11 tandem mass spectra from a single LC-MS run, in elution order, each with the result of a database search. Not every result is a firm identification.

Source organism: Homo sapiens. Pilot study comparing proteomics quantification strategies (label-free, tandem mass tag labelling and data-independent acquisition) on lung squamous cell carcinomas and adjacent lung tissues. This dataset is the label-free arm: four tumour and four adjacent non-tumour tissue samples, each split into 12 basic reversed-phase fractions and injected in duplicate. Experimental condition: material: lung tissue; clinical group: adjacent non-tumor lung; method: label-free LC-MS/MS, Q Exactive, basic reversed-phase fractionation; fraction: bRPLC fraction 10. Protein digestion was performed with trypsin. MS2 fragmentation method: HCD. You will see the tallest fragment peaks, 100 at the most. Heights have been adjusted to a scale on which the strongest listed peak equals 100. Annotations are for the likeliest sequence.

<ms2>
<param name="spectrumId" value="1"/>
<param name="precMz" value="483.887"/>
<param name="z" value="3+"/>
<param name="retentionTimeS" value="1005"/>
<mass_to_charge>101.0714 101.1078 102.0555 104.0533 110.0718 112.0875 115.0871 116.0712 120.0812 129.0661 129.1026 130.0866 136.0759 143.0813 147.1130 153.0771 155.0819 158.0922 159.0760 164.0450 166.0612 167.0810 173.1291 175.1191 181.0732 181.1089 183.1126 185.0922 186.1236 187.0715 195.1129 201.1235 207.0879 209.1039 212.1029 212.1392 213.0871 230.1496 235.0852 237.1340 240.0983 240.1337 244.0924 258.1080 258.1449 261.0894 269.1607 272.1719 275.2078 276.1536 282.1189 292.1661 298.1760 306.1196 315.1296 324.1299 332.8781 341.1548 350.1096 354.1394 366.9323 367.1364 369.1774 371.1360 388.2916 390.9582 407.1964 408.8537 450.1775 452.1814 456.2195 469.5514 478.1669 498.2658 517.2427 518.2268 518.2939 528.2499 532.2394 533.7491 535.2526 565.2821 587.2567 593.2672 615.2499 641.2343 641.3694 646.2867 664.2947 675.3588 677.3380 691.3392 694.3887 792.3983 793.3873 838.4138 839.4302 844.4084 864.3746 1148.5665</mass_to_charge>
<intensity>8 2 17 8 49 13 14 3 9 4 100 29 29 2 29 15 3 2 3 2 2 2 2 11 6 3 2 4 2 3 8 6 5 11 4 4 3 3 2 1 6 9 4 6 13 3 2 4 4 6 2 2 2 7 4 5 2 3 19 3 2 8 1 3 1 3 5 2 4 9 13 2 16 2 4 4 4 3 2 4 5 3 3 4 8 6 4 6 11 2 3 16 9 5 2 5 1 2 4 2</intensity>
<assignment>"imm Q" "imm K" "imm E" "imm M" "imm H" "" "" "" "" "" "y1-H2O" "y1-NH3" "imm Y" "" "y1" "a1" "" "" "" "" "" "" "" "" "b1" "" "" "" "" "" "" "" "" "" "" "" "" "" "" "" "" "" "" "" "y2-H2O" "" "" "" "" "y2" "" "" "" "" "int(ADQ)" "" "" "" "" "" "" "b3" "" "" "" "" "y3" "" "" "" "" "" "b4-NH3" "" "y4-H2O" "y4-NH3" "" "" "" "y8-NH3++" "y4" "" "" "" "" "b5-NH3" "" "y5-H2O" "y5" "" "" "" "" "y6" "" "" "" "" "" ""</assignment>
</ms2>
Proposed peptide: (+43.01)-HADQYKEQMEK
P(correct): 99%
Monoisotopic mass: 1448.6354 Da; Bonds covered: 8 of 10; Order taken from the database: A2-D3, Q4-Y5

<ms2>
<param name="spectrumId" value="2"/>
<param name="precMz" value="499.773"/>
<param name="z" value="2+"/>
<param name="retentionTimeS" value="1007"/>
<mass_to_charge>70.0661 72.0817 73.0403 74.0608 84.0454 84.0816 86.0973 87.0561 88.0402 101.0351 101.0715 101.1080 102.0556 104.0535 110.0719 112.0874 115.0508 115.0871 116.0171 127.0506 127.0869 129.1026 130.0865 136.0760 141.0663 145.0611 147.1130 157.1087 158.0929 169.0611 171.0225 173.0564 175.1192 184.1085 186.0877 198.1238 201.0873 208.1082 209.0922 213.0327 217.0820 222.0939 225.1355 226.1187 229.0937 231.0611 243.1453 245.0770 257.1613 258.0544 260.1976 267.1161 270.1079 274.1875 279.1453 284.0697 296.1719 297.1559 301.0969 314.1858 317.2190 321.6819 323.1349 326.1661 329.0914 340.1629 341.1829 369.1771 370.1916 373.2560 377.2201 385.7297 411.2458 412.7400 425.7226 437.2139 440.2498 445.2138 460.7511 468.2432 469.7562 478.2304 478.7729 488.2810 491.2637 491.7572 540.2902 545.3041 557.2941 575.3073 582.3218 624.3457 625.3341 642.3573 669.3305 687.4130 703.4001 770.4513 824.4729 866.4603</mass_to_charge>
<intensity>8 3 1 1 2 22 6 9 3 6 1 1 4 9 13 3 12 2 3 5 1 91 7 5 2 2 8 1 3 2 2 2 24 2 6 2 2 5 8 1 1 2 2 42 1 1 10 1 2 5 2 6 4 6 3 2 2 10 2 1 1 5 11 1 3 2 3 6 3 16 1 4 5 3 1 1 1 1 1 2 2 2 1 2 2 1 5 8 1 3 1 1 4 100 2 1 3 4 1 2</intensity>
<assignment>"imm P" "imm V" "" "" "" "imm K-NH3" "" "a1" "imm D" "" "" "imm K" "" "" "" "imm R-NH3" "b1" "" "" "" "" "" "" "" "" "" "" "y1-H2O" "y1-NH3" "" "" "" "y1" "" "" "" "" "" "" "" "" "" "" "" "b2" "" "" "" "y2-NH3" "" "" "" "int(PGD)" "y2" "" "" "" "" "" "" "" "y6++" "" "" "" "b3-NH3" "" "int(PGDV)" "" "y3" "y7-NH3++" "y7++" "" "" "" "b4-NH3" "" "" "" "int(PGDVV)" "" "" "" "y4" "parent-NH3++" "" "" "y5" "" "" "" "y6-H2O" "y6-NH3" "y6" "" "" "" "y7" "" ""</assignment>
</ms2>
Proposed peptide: (+43.01)-ANKPGDVVR
P(correct): 99%
Monoisotopic mass: 997.5305 Da; Bonds covered: 8 of 8; Order taken from the database: none

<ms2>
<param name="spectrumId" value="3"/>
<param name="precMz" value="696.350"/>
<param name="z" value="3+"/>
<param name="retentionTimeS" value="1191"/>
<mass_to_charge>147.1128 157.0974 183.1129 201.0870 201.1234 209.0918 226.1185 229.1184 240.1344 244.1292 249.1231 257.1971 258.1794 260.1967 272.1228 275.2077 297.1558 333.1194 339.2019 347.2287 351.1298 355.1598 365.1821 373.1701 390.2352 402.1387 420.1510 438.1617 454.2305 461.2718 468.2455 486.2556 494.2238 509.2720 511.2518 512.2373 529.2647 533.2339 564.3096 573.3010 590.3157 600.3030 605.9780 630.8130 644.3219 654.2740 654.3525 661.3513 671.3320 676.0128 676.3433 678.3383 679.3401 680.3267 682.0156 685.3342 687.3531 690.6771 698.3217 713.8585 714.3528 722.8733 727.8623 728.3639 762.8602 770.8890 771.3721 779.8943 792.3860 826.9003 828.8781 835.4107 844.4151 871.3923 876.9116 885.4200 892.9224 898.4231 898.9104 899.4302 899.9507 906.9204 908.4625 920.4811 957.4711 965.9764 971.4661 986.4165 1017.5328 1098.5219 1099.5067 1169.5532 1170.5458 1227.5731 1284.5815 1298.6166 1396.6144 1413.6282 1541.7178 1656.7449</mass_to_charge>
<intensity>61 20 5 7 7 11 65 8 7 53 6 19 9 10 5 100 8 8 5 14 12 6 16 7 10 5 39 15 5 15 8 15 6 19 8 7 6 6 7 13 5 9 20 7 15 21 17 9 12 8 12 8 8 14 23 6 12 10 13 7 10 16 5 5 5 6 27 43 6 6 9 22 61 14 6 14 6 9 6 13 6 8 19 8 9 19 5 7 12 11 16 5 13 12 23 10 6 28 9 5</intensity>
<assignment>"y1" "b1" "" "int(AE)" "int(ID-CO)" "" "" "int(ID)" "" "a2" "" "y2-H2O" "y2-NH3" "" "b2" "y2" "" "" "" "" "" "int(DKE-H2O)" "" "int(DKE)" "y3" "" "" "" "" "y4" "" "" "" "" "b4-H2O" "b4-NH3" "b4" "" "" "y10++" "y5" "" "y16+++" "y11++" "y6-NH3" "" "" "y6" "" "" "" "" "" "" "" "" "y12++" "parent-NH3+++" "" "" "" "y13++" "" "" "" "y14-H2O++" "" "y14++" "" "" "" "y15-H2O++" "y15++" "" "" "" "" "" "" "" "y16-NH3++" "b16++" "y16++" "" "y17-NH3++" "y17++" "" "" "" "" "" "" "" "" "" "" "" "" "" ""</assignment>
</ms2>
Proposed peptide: (+43.01)-LDKENAIDRAEQAEADKK
P(correct): 50%
Other candidates: (+43.01)-LDKENALDRAEQAEADKK (prob. 50%)
The I/L forms fit the peaks equally well.

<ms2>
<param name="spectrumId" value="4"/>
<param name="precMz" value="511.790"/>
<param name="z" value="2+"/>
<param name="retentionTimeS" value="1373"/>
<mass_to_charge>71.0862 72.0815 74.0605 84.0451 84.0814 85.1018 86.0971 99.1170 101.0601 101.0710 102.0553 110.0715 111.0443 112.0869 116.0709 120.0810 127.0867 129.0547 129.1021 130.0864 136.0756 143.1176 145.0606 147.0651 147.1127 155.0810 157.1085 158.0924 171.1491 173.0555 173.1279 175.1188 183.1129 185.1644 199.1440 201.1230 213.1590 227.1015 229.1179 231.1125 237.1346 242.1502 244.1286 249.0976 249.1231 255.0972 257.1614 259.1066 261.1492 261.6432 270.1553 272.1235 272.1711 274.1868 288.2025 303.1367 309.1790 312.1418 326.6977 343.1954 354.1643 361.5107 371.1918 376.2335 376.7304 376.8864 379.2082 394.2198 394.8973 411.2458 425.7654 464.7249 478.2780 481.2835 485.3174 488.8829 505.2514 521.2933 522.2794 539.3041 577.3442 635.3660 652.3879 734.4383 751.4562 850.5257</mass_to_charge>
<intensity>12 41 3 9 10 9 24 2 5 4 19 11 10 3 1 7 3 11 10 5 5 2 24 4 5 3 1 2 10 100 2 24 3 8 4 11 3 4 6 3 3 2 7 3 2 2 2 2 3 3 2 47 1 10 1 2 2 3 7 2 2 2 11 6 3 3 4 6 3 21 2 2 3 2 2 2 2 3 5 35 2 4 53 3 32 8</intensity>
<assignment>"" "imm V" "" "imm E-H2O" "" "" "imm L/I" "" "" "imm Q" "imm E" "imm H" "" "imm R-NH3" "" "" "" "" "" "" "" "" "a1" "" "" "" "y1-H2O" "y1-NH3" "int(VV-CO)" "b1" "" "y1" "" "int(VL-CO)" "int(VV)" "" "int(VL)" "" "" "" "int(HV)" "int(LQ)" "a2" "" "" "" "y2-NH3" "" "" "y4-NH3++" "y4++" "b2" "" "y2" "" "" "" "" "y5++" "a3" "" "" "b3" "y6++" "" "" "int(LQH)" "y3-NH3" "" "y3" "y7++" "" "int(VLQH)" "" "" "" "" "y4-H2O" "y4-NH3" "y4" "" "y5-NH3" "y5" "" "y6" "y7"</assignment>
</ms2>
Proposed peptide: (+43.01)-EVVLQHVR
P(correct): 99%
Monoisotopic mass: 1021.5669 Da; Bonds covered: 7 of 7; Order taken from the database: none

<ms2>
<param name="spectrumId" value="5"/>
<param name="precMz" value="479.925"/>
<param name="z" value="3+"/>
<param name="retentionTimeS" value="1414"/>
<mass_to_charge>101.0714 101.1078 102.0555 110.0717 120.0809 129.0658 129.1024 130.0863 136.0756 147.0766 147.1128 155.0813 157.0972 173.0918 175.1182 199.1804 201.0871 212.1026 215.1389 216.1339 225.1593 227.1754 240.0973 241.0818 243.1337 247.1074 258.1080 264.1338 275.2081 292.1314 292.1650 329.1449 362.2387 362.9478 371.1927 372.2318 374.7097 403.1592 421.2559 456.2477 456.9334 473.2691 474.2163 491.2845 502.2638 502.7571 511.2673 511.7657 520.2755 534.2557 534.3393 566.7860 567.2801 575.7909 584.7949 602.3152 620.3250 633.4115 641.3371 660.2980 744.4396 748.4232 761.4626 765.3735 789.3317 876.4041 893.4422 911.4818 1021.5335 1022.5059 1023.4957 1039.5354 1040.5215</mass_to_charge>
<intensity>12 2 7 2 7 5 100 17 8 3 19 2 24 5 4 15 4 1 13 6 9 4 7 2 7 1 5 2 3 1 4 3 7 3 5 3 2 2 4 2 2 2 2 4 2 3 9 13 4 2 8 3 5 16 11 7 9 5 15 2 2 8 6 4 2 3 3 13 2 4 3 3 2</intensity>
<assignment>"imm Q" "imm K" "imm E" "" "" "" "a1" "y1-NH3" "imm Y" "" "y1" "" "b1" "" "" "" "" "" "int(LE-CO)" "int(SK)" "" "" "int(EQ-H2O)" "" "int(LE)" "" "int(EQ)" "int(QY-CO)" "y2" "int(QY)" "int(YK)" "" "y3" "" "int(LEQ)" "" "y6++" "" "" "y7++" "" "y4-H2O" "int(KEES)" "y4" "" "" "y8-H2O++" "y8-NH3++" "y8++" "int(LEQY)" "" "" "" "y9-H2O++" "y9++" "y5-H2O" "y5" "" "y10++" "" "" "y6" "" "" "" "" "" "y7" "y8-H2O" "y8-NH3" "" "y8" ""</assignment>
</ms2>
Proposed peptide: (+43.01)-LLEQYKEESKK
P(correct): 99%
Monoisotopic mass: 1436.7511 Da; Bonds covered: 10 of 10; Order taken from the database: none

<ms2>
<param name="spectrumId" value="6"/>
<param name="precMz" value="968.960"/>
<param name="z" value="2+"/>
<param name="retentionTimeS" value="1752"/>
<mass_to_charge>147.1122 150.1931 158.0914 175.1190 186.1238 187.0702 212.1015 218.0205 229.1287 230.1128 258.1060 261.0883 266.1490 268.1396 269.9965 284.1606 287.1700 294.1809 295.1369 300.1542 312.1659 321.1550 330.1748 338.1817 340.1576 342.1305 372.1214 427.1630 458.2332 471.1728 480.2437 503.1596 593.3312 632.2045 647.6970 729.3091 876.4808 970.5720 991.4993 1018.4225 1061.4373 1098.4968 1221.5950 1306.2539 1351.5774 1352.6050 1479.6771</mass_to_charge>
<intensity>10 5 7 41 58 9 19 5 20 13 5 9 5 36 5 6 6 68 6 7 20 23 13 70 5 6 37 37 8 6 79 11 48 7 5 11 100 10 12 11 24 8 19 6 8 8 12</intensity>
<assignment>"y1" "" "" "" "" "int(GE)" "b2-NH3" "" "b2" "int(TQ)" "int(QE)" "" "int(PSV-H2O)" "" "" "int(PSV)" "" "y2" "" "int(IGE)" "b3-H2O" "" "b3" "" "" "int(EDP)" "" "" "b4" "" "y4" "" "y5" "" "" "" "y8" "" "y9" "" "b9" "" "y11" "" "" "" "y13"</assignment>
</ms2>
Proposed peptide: (+43.01)-GKTQEETEDPSVIGEFK
P(correct): 99%
Monoisotopic mass: 1935.9062 Da; Bonds covered: 10 of 16; Order taken from the database: G1-K2, T7-E8, P10-V12, G14-E15

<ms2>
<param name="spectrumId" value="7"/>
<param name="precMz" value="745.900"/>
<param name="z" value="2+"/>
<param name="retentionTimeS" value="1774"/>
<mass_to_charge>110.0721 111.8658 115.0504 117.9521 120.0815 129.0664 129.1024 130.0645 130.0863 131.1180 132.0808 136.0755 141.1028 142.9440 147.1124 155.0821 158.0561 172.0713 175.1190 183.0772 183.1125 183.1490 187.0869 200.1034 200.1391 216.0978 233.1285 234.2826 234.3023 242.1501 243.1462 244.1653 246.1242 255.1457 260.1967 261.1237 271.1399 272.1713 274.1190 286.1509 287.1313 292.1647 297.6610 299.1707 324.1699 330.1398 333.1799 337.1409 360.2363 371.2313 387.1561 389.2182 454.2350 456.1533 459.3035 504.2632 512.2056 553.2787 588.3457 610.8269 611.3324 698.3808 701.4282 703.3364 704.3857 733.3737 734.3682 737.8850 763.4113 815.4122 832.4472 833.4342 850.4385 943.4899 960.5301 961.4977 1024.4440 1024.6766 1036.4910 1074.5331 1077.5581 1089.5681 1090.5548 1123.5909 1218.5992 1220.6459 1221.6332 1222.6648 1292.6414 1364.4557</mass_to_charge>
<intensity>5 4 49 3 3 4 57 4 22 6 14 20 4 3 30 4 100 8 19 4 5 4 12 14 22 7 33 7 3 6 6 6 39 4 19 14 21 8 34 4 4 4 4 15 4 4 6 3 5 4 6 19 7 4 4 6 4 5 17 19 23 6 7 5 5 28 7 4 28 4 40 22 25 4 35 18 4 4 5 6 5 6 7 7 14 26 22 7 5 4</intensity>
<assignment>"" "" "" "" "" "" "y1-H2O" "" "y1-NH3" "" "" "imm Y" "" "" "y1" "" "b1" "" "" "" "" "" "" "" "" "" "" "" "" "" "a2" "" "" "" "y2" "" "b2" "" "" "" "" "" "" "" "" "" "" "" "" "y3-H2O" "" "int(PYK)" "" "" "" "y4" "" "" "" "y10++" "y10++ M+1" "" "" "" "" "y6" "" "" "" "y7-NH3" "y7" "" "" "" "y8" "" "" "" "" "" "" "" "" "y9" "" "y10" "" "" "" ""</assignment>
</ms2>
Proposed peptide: (+43.01)-NLPYKVTQDELK
P(correct): 99%
Monoisotopic mass: 1489.7777 Da; Bonds covered: 9 of 11; Order taken from the database: T7-Q8, D9-E10

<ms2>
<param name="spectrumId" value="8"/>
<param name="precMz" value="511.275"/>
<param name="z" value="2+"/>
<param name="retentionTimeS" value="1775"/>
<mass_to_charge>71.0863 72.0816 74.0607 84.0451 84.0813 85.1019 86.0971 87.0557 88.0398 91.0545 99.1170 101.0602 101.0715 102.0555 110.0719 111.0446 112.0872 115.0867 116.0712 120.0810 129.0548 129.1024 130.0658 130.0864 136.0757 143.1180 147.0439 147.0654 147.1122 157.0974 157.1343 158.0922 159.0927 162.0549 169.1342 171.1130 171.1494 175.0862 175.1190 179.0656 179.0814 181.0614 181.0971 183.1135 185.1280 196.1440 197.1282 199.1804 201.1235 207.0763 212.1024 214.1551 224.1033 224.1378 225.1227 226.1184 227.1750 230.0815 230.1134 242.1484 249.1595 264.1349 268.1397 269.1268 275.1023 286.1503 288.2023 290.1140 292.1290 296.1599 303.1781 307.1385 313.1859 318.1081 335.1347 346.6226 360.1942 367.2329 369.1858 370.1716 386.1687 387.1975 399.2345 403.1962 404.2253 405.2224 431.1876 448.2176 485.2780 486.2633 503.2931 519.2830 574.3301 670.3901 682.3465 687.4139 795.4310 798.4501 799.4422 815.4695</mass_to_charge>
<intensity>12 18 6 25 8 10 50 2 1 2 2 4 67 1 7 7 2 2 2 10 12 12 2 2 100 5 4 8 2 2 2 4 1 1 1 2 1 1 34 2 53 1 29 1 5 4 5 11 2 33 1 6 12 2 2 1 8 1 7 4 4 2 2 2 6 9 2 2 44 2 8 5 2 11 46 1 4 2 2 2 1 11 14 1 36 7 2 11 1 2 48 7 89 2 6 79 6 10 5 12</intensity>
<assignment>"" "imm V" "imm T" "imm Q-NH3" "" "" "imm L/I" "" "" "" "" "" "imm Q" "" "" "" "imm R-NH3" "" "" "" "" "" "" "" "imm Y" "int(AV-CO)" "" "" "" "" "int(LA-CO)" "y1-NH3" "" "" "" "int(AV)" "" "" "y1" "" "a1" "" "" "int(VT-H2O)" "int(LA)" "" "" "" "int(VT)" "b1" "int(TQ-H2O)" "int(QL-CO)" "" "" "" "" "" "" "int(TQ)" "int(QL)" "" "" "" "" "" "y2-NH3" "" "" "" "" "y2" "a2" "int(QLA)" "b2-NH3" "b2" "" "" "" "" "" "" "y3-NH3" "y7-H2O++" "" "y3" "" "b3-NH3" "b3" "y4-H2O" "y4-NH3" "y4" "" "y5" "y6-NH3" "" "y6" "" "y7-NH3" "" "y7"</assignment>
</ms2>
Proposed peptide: (+43.01)-YQLAVTQR
P(correct): 99%
Monoisotopic mass: 1020.5352 Da; Bonds covered: 7 of 7; Order taken from the database: none

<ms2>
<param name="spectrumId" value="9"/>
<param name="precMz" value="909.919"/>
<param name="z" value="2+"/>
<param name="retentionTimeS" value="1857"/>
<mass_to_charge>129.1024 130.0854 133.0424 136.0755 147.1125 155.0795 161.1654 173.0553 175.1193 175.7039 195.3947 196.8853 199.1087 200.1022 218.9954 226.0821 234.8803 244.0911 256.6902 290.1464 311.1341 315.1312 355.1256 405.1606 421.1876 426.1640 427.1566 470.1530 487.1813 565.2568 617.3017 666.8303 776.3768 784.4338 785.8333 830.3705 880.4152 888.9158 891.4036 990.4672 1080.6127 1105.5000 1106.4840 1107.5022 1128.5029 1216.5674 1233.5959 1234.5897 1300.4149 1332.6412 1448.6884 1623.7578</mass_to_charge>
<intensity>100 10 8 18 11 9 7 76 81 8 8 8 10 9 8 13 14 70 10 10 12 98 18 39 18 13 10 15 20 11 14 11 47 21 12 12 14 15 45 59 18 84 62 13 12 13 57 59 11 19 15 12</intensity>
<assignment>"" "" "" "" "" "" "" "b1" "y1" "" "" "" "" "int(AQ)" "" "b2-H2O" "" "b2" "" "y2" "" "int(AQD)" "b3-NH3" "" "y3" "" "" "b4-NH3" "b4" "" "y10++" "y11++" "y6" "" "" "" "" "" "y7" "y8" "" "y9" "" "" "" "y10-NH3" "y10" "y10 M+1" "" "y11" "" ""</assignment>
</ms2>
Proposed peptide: (+43.01)-EAQDVKDVDQNLMDR
P(correct): 99%
Monoisotopic mass: 1817.8214 Da; Bonds covered: 11 of 14; Order taken from the database: Q3-D4, Q10-L12

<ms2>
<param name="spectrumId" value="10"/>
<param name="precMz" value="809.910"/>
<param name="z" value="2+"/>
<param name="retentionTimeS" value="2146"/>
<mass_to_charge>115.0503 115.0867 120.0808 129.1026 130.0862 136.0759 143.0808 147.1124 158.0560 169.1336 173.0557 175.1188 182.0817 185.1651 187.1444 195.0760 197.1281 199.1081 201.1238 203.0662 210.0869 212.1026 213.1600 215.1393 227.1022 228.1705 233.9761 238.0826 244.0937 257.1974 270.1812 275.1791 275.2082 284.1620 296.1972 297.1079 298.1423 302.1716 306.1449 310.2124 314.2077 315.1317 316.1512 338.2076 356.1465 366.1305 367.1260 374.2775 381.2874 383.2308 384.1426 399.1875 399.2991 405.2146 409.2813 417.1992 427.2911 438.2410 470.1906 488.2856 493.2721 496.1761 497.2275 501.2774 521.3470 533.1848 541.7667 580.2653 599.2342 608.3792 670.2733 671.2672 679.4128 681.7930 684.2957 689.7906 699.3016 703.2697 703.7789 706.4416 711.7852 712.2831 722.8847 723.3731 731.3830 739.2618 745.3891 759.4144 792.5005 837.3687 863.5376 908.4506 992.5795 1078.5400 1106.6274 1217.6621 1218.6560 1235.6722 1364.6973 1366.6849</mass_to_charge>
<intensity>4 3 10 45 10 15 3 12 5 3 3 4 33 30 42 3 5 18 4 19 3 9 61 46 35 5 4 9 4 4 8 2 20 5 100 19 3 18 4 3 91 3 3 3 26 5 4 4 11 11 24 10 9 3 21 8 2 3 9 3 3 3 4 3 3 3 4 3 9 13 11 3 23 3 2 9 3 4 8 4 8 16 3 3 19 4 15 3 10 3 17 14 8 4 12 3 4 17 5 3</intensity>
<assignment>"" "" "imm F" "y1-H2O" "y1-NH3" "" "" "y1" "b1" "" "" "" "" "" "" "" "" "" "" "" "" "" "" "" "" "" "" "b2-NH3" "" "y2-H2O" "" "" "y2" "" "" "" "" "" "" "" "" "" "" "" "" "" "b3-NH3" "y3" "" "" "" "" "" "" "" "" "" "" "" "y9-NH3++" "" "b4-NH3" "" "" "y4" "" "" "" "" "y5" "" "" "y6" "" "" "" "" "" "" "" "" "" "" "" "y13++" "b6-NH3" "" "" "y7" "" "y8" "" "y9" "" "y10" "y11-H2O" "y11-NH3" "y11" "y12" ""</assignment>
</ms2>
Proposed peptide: (+43.01)-NPEENEAIASFVKK
P(correct): 99%
Monoisotopic mass: 1617.7999 Da; Bonds covered: 13 of 13; Order taken from the database: none

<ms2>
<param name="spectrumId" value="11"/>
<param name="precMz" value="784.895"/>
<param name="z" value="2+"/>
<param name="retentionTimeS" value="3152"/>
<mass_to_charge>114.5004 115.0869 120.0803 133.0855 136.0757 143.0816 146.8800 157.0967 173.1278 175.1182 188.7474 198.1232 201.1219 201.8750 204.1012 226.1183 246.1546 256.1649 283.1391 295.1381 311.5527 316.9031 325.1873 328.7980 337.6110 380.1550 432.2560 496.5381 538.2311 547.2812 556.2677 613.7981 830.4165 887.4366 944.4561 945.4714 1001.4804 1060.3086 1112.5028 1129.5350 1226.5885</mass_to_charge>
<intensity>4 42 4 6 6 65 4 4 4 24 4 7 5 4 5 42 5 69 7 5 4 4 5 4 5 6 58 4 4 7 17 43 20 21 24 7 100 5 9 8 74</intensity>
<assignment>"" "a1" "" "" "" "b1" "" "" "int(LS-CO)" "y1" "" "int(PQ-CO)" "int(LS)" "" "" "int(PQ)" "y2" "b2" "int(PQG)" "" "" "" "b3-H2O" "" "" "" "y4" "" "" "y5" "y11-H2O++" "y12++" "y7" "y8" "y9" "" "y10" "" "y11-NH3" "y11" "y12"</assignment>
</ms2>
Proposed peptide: (+43.01)-VLSPQGGGPWDSVAR
P(correct): 99%
Monoisotopic mass: 1567.7743 Da; Bonds covered: 12 of 14; Order taken from the database: P9-W10, S12-V13